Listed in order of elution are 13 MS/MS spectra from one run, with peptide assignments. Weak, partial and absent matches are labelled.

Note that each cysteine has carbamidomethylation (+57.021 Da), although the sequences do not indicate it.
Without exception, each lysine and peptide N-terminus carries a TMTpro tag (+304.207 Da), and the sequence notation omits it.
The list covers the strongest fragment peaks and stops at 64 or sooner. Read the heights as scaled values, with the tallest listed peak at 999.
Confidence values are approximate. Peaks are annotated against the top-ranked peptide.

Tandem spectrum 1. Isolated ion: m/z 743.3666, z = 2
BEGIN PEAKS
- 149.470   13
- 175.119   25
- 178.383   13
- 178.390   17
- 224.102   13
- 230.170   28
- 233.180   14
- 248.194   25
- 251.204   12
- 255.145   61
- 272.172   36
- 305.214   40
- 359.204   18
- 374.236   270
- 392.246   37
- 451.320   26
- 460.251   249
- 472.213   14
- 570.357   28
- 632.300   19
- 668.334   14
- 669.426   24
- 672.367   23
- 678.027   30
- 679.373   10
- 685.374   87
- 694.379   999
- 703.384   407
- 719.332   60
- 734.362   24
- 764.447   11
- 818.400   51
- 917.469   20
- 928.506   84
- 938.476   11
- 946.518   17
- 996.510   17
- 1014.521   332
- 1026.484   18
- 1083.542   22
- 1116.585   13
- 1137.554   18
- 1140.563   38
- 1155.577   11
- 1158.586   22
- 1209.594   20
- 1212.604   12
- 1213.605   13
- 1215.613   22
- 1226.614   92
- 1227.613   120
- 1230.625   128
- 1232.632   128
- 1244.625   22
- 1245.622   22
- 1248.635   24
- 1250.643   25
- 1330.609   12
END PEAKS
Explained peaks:
175.119 y1
272.172 y2
359.204 y3
460.251 y4
632.300 y6
719.332 y7
818.400 y8
917.469 y9
1014.521 y10
472.213 b1
668.334 b3
1026.484 b7
255.145 y2-17
996.510 y10-18
570.357 b3-98
669.426 b4-98
928.506 b7-98
1116.585 b9-98
694.379 prec-98^2+
734.362 prec-18^2+
305.214 tag ion
Best candidate: S(+79.97)PVVSGDTSPR
ID confidence: 0.99
Close rivals: none in contention
Elemental formula: C53[13C]7H102N15[15N]2O24P
Precursor error: -0.7 ppm
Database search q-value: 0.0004
Species: Mus musculus
Neutral mass: 1484.719 Da
Order not fixed by the main ion series: G6-D7

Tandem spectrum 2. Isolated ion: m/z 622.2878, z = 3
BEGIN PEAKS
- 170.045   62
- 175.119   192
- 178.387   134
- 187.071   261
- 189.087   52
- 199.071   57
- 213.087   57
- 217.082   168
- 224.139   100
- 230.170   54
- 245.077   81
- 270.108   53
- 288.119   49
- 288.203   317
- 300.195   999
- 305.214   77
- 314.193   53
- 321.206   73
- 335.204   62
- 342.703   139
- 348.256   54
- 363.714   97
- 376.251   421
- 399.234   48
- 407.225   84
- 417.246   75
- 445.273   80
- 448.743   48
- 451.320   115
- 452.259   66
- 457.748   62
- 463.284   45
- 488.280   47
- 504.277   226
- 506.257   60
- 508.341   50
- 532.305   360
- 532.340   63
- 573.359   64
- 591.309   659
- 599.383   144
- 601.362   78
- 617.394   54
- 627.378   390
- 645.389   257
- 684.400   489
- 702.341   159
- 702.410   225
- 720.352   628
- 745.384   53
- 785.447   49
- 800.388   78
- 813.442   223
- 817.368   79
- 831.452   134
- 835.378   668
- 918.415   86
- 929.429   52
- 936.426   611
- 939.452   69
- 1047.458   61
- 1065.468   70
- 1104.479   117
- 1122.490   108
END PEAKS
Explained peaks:
175.119 y1
288.203 y2
417.246 y3
504.277 y4
591.309 y5
720.352 y6
835.378 y7
936.426 y8
1065.468 y9
1122.490 y10
376.251 b1
463.284 b2
800.388 b5
929.429 b6
399.234 y3-18
702.341 y6-18
817.368 y7-18
918.415 y8-18
1047.458 y9-18
1104.479 y10-18
445.273 b2-18
532.305 b3-98
645.389 b4-98
702.410 b5-98
831.452 b6-98
348.256 a1
187.071 internal-GE
189.087 internal-TD-28
199.071 internal-TD-18
217.082 internal-TD
245.077 internal-DE
270.108 internal-GET-18
288.119 internal-GET
305.214 tag ion
Best candidate: ASS(+79.97)LGETDESSELR
ID confidence: 0.90
Close rivals: AS(+79.97)SLGETDESSELR, 0.05
These differ only in where the modification sits.
Elemental formula: C66[13C]7H123N18[15N]2O34P
Precursor error: -0.4 ppm
Species: Mus musculus
Neutral mass: 1863.842 Da
Order not fixed by the main ion series: S3-L4

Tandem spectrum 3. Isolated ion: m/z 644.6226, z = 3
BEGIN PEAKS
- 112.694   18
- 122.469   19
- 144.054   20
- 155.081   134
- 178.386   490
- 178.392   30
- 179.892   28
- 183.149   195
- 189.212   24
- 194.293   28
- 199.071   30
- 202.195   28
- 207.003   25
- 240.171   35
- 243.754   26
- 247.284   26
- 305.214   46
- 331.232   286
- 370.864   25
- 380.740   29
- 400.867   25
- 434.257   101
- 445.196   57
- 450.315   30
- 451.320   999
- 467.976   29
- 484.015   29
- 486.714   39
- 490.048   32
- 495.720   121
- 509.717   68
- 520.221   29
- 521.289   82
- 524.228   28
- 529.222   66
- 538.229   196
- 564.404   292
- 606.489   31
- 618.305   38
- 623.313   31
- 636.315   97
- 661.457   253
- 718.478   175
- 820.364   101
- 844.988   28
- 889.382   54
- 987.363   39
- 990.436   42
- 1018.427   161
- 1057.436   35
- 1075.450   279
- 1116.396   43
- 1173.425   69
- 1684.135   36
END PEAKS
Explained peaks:
451.320 y1
564.404 y2
661.457 y3
331.232 y3^2+
718.478 y4
434.257 b1
521.289 b2
636.315 b3
618.305 b3-18
820.364 b5-98
987.363 b6-98
1116.396 b7-98
1173.425 b8-98
155.081 internal-GP
305.214 tag ion
Best candidate: ESDS(+79.97)DS(+79.97)EGPIK
ID confidence: 0.99
Close rivals: none in contention
Elemental formula: C62[13C]14H126N14[15N]4O35P2
Precursor error: +0.0 ppm
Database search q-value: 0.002
Species: Mus musculus
Neutral mass: 1930.846 Da
Order not fixed by the main ion series: S4-E7

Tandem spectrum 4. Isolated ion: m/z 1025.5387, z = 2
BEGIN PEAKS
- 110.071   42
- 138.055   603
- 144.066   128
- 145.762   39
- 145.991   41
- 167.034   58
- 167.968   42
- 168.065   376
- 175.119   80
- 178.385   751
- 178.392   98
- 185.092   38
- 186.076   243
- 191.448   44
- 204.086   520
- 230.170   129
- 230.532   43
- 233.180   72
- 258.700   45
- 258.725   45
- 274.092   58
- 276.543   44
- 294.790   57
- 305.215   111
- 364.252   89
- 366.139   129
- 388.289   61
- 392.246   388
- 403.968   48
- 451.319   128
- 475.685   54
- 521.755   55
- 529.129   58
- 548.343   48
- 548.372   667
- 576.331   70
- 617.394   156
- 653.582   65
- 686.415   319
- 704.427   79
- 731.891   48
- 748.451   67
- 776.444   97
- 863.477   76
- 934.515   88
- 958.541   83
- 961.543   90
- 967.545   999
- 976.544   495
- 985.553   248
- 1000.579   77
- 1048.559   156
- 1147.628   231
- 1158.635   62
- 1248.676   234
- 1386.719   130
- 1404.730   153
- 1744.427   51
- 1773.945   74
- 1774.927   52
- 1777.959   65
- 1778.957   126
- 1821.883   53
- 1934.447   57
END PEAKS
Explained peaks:
451.319 y1
548.372 y2
392.246 b1
576.331 b3
776.444 b5
863.477 b6
934.515 b7
1048.559 b8
1147.628 b9
1248.676 b10
617.394 y3-98
704.427 y4-98
1404.730 b12-98
364.252 a1
748.451 a5
976.544 prec-98^2+
305.215 tag ion
Best candidate: SPSSLSANVTSS(+79.97)PK
ID confidence: 0.95
Close rivals: none in contention
Elemental formula: C72[13C]14H147N18[15N]4O32P
Precursor error: -0.6 ppm
Species: Mus musculus
Neutral mass: 2049.063 Da
Order not fixed by the main ion series: P2-S3, S4-L5, S11-S12

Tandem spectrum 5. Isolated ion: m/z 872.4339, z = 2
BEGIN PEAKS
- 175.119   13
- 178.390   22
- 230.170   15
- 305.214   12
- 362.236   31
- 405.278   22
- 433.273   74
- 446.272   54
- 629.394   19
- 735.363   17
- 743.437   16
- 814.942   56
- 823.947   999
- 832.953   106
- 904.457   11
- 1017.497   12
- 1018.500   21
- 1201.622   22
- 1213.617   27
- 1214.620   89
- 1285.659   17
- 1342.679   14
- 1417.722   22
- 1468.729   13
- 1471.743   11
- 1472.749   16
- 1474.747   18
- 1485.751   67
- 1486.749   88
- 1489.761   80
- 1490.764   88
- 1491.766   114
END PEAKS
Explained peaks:
175.119 y1
446.272 y4
735.363 y7
362.236 b1
433.273 b2
629.394 b4
743.437 b5
1017.497 y10-98
1213.617 y12-98
405.278 a2
305.214 tag ion
Best candidate: GAPVNVS(+79.97)SSDLTGR
ID confidence: 0.80
Close rivals: none in contention
Neutral mass: 1742.853 Da

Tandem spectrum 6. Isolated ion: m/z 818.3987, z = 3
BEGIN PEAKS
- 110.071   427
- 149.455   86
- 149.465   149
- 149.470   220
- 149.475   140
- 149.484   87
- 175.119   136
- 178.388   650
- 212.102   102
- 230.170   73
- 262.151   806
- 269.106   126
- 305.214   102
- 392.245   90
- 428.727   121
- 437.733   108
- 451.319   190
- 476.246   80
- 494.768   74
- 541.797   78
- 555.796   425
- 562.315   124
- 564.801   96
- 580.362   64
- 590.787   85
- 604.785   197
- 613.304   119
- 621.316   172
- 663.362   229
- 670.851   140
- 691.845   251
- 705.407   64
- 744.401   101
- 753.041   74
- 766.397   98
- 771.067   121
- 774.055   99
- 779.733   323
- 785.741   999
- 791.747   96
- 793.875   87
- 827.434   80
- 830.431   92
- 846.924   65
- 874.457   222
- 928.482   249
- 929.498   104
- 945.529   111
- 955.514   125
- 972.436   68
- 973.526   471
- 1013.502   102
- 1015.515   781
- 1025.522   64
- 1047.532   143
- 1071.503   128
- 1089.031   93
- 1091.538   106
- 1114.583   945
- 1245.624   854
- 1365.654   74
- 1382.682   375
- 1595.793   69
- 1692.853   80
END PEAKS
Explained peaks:
175.119 y1
262.151 y2
476.246 y4
613.304 y5
827.434 y7
928.482 y8
1015.515 y9
1114.583 y10
1245.624 y11
1382.682 y12
691.845 y12^2+
1595.793 y14
1692.853 y15
846.924 y15^2+
392.245 b1
972.436 b6
1071.503 b7
604.785 b8^2+
1365.654 y12-17
562.315 b3-98
663.362 b4-98
874.457 b6-98
973.526 b7-98
555.796 b8-98^2+
621.316 b9-98^2+
670.851 b10-98^2+
1047.532 b17-98^2+
785.741 prec-98^3+
212.102 internal-PN
269.106 internal-HM
110.071 imm. H
305.214 tag ion
929.498 y8 isotope
Best candidate: STS(+79.97)TPNVHMVSTTLHVDSR
ID confidence: 0.35
Close rivals: STST(+79.97)PNVHMVSTTLHVDSR, 0.25; ST(+79.97)STPNVHMVSTTLHVDSR, 0.25; S(+79.97)TSTPNVHMVSTTLHVDSR, 0.10
These differ only in where the modification sits.
Species: Mus musculus
Neutral mass: 2452.174 Da

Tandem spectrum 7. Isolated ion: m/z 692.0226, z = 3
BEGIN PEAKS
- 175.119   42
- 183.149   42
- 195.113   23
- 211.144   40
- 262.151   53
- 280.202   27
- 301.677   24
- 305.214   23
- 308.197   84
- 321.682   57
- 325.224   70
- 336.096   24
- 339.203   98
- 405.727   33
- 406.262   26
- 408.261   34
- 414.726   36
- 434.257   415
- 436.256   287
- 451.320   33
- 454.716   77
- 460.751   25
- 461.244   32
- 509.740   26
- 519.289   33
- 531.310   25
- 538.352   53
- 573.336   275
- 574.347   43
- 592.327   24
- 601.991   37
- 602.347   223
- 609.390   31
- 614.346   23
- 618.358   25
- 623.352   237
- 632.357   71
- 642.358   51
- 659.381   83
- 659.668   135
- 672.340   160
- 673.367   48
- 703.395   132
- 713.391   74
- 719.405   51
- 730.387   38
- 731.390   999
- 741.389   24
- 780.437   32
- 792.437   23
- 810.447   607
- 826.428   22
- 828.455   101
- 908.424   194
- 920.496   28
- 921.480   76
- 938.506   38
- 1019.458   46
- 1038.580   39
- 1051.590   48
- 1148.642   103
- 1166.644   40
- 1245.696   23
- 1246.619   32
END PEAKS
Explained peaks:
175.119 y1
262.151 y2
573.336 y5
908.424 y8
454.716 y8^2+
1246.619 y11
672.340 y12^2+
434.257 b1
531.310 b2
602.347 b3
731.390 b4
1038.580 b7
1166.644 b8
642.358 y6-98
321.682 y6-98^2+
405.727 y8-98^2+
938.506 y9-98
1019.458 y9-17
509.740 y9-18^2+
1051.590 y10-98
623.352 y12-98^2+
406.262 a1
574.347 a3
703.395 a4
183.149 internal-PL-28
195.113 internal-PP
211.144 internal-PL
308.197 internal-PPL
336.096 internal-PAS(+79.97)
339.203 internal-PLQ
436.256 internal-PPLQ
305.214 tag ion
Best candidate: EPAEPPLQPAS(+79.97)PTLSR
ID confidence: 0.99
Close rivals: none in contention
Elemental formula: C82[13C]7H146N21[15N]2O31P
Precursor error: -0.4 ppm
Species: Mus musculus
Neutral mass: 2073.046 Da
Order not fixed by the main ion series: P6-L7, P9-S11, P12-L14

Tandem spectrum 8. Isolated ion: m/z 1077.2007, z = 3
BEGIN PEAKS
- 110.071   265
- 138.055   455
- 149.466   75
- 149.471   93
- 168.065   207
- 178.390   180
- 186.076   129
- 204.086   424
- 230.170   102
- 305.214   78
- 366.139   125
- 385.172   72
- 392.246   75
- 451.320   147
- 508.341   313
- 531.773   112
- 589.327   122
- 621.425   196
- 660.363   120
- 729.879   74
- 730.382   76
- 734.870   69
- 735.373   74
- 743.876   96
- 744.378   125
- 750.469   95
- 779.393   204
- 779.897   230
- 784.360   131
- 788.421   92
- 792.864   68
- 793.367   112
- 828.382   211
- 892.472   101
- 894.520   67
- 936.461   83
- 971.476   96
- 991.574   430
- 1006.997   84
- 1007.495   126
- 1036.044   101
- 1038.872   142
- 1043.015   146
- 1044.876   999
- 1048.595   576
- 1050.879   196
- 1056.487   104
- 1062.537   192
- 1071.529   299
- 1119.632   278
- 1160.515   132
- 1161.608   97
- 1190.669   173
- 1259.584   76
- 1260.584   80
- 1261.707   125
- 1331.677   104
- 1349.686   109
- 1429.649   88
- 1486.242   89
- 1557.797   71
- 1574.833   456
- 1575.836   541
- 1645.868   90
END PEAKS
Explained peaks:
451.320 y1
508.341 y2
621.425 y3
750.469 y4
894.520 y6
991.574 y7
1048.595 y8
1119.632 y9
1190.669 y10
1261.707 y11
1574.833 y14
1645.868 y15
392.246 b1
1160.515 b8
1259.584 b9
792.864 b12^2+
828.382 b13^2+
730.382 y13-18^2+
589.327 b3-98
660.363 b4-98
1062.537 b8-98
1161.608 b9-98
1349.686 b11-98
1429.649 b11-18
743.876 b12-98^2+
779.393 b13-98^2+
971.476 b17-98^2+
1006.997 b18-98^2+
1071.529 prec-17^3+
385.172 internal-APSE
110.071 imm. H
305.214 tag ion
744.378 b12-98^2+ isotope
779.897 b13-98^2+ isotope
793.367 b12^2+ isotope
1007.495 b18-98^2+ isotope
1260.584 b9 isotope
1575.836 y14 isotope
Best candidate: SQS(+79.97)ASSIDVSTHAPSEAAAGPGSELGK
ID confidence: 0.50
Close rivals: SQSAS(+79.97)SIDVSTHAPSEAAAGPGSELGK, 0.25; SQSASS(+79.97)IDVSTHAPSEAAAGPGSELGK, 0.10; S(+79.97)QSASSIDVSTHAPSEAAAGPGSELGK, 0.10
These differ only in where the modification sits.
Species: Mus musculus
Neutral mass: 3228.580 Da

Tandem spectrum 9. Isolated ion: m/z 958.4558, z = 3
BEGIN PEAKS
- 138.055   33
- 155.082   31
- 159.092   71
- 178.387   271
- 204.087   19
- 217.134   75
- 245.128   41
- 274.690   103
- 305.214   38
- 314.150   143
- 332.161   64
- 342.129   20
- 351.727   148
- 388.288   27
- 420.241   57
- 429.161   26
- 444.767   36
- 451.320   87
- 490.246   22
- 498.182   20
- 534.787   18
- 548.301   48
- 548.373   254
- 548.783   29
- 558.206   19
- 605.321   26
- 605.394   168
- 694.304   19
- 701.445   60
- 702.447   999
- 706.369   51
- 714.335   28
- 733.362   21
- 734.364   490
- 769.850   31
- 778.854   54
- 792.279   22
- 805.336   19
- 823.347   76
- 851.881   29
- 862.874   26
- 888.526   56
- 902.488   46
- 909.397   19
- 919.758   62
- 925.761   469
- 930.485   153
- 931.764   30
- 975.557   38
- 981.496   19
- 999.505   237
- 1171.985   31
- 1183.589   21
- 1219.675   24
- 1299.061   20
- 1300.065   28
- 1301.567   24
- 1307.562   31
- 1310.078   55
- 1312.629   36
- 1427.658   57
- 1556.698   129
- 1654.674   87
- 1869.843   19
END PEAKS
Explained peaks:
451.320 y1
548.373 y2
274.690 y2^2+
605.394 y3
702.447 y4
351.727 y4^2+
888.526 y5
444.767 y5^2+
975.557 y6
1219.675 y8
420.241 b1
548.301 b2
605.321 b3
734.364 b4
930.485 b6
1654.674 b12
999.505 b7-98
1183.589 b9-98
1312.629 b10-98
1427.658 b11-98
1556.698 b12-98
706.369 a4
902.488 a6
155.082 internal-PG
217.134 internal-PF-28
245.128 internal-PF
314.150 internal-PFS-18
332.161 internal-PFS
342.129 internal-DEP
429.161 internal-PSED
558.206 internal-PSEDE
159.092 imm. W
305.214 tag ion
Best candidate: DQGEPVS(+79.97)PSEDEPFSWPGPK
ID confidence: 0.98
Close rivals: none in contention
Elemental formula: C113[13C]14H188N25[15N]4O44P
Precursor error: +0.1 ppm
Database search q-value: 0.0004
Species: Mus musculus
Neutral mass: 2872.346 Da
Order not fixed by the main ion series: P5-V6, S7-E12, P13-F14

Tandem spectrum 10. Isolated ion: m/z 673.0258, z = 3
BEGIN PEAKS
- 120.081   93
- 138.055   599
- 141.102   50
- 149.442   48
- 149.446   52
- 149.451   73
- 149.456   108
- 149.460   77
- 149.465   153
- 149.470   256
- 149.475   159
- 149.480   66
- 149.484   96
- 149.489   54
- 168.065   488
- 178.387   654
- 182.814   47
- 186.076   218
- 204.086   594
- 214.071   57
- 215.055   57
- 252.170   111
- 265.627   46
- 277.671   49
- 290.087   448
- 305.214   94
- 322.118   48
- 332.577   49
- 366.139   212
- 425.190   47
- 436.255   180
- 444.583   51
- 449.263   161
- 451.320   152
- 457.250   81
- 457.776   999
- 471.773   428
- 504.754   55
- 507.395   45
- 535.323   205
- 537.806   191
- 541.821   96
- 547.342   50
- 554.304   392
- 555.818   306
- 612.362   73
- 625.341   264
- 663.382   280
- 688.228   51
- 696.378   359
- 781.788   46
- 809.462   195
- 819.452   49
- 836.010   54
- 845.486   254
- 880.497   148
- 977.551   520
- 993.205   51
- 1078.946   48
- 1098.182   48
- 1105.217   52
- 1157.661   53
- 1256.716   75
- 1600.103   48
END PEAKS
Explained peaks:
457.250 y5
554.304 y6
625.341 y7
696.378 y8
809.462 y9
880.497 y10
977.551 y11
537.806 y12^2+
436.255 b1
535.323 b2
663.382 b3
1256.716 y14-98
845.486 b5-98
305.214 tag ion
Best candidate: MVQLS(+79.97)PPALAAPAGPGR
ID confidence: 0.99
Close rivals: none in contention
Elemental formula: C80[13C]7H147N22[15N]2O26PS
Precursor error: +0.2 ppm
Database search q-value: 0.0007
Neutral mass: 2016.056 Da
Order not fixed by the main ion series: L4-S5, A13-R17

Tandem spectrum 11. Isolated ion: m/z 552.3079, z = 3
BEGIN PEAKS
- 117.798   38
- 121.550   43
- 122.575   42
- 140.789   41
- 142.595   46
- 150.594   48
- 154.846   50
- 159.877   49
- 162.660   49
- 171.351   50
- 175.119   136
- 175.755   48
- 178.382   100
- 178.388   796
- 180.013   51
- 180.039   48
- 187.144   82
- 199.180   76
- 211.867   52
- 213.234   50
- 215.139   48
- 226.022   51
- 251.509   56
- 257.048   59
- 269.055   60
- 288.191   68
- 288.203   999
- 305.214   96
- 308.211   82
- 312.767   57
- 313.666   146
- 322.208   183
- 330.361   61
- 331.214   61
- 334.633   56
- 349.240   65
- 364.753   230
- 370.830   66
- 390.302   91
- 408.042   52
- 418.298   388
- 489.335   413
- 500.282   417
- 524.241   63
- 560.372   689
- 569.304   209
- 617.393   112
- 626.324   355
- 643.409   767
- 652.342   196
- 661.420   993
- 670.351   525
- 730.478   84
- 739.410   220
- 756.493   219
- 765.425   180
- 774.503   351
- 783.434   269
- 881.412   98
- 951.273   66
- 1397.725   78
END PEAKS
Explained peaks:
175.119 y1
288.203 y2
500.282 y4
881.412 y7
418.298 b1
489.335 b2
560.372 b3
661.420 b4
774.503 b5
569.304 y5-98
670.351 y6-98
783.434 y7-98
643.409 b4-18
756.493 b5-18
390.302 a1
187.144 internal-TI-28
215.139 internal-TI
269.055 internal-TS(+79.97)
305.214 tag ion
Best candidate: IAATILTS(+79.97)PDLR
ID confidence: 0.98
Close rivals: none in contention
Elemental formula: C64[13C]7H125N16[15N]2O24P
Precursor error: -0.5 ppm
Species: Mus musculus
Neutral mass: 1653.902 Da
Order not fixed by the main ion series: L6-S8, P9-D10

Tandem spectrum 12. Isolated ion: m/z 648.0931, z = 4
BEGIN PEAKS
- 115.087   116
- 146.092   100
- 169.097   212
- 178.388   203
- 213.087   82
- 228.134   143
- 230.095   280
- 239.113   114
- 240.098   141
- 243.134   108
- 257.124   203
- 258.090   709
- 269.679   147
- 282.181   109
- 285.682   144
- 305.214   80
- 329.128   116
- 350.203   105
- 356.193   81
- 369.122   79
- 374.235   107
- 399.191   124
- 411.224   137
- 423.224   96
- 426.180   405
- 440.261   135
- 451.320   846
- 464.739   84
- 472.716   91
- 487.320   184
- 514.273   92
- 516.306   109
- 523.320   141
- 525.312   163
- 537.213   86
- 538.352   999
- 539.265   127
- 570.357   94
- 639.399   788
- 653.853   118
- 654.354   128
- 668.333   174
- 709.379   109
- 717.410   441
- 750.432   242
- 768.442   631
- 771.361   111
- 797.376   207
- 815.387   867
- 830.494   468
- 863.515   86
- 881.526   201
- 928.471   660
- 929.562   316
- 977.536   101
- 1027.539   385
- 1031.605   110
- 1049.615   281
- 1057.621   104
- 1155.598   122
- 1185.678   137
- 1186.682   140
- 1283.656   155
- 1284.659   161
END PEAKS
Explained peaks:
451.320 y1
538.352 y2
269.679 y2^2+
639.399 y3
768.442 y4
881.526 y5
1049.615 y7
525.312 y7^2+
653.853 y9^2+
815.387 b4
928.471 b5
1027.539 b6
1155.598 b7
1283.656 b8
750.432 y4-18
863.515 y5-18
1031.605 y7-18
516.306 y7-18^2+
487.320 b2-98
668.333 b3-18
717.410 b4-98
797.376 b4-18
830.494 b5-98
929.562 b6-98
1057.621 b7-98
1185.678 b8-98
169.097 internal-PA
228.134 internal-VQ
230.095 internal-PC-28
243.134 internal-EL
257.124 internal-QQ
258.090 internal-PC
282.181 internal-PAI
329.128 internal-CPA
356.193 internal-VQQ
411.224 internal-PAIE
426.180 internal-PCPA
539.265 internal-PCPAI
305.214 tag ion
654.354 y9^2+ isotope
1186.682 b8-98 isotope
1284.659 b8 isotope
Best candidate: S(+79.97)LTELVQQPCPAIETSK
ID confidence: 0.98
Close rivals: none in contention
Elemental formula: C97[13C]14H188N23[15N]4O38PS
Precursor error: +0.6 ppm
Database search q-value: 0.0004
Species: Mus musculus
Neutral mass: 2588.343 Da
Order not fixed by the main ion series: S1-E4, P9-C10, P11-A12

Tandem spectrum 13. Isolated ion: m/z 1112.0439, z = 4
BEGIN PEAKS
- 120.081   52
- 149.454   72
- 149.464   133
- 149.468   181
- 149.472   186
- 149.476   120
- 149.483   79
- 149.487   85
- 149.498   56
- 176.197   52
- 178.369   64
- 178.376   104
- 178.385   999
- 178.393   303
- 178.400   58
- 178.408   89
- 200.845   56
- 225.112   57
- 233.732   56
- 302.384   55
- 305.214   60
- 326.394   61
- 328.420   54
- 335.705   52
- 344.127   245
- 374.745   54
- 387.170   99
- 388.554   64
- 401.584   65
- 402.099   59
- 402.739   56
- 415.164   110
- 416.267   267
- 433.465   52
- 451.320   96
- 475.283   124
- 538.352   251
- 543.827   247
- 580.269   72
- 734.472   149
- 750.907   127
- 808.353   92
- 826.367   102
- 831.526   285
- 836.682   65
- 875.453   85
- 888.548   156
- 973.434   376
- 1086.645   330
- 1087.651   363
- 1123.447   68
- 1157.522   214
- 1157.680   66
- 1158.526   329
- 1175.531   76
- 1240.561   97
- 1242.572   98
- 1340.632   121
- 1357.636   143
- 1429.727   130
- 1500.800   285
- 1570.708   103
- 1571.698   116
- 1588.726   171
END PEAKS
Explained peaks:
451.320 y1
538.352 y2
734.472 y4
831.526 y5
416.267 y5^2+
888.548 y6
1086.645 y8
543.827 y8^2+
1157.680 y9
1500.800 y12
750.907 y12^2+
1175.531 b8
1588.726 b12
475.283 b2-98
826.367 b5-18
973.434 b6-18
1157.522 b8-18
1570.708 b12-18
1571.698 b12-17
344.127 internal-PMD
415.164 internal-PMDA
120.081 imm. F
305.214 tag ion
1087.651 y8 isotope
Best candidate: TS(+79.97)PSSFPSPSTQPPGPSWTATFDTVPMDAPTGPPVSK
ID confidence: 0.75
Close rivals: TSPS(+79.97)SFPSPSTQPPGPSWTATFDTVPMDAPTGPPVSK, 0.05; T(+79.97)SPSSFPSPSTQPPGPSWTATFDTVPMDAPTGPPVSK, 0.05
These differ only in where the modification sits.
Species: Mus musculus
Neutral mass: 4444.146 Da

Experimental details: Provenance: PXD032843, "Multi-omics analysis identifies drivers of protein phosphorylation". Origin (species): Mus musculus. The study asks which genetic factors drive protein phosphorylation across genetically diverse mice. Heart, kidney and liver from one male and one female mouse of each of 58 Collaborative Cross strains were profiled for proteins, phosphopeptides and transcripts. Phosphorylation QTL were mapped and mediation analysis identified kinases and other regulators. Each run is a TMT multiplex of many mice. Sample details: strain: Collaborative Cross strains (mixed in multiplex); material: kidney; treatment: fasted 6 hours; extract: Fe-NTA phosphopeptide enrichment; multiplexed samples: male and female mice of 58 Collaborative Cross strains plus pooled reference. Protein digestion was performed with trypsin. Note that fragmentation was by HCD.